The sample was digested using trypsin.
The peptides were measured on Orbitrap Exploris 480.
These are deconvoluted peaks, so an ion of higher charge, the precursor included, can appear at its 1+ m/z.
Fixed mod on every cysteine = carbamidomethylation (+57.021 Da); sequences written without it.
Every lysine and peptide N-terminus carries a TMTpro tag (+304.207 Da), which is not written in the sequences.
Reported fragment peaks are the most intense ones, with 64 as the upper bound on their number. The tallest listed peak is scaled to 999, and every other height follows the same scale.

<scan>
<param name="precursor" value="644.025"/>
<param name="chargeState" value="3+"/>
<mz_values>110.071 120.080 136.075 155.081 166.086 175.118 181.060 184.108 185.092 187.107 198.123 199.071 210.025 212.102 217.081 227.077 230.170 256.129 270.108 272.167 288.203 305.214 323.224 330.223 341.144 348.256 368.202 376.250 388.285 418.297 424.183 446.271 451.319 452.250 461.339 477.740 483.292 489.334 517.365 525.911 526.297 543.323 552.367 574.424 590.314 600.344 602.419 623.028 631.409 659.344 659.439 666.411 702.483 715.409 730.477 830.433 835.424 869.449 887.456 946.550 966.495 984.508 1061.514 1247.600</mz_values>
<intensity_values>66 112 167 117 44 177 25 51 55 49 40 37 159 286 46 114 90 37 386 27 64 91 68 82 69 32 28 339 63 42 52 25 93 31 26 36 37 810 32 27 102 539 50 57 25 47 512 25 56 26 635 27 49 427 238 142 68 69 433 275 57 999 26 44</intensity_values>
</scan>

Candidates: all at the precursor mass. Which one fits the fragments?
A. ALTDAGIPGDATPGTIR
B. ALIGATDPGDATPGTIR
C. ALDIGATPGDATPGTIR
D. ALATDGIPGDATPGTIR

B, namely ALIGATDPGDATPGTIR. Per candidate, the matched b and y ions number 12 for A, 15 for B, 12 for C and 12 for D.

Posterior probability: 99%
Marked peaks:
175.118: y1
288.203: y2
446.271: y4
543.323: y5
272.167: y5²⁺
715.409: y7
830.433: y8
887.456: y9
984.508: y10
376.250: b1
489.334: b2
602.419: b3
659.439: b4
730.477: b5
946.550: b7
526.297: y5-NH3
869.449: y9-H2O
966.495: y10-H2O
348.256: a1
461.339: a2
574.424: a3
702.483: a5
155.081: int(PG)
199.071: int(TD-H2O)
217.081: int(TD)
256.129: int(TPG)
270.108: int(DPG)
341.144: int(PGDA)
305.214: intact tag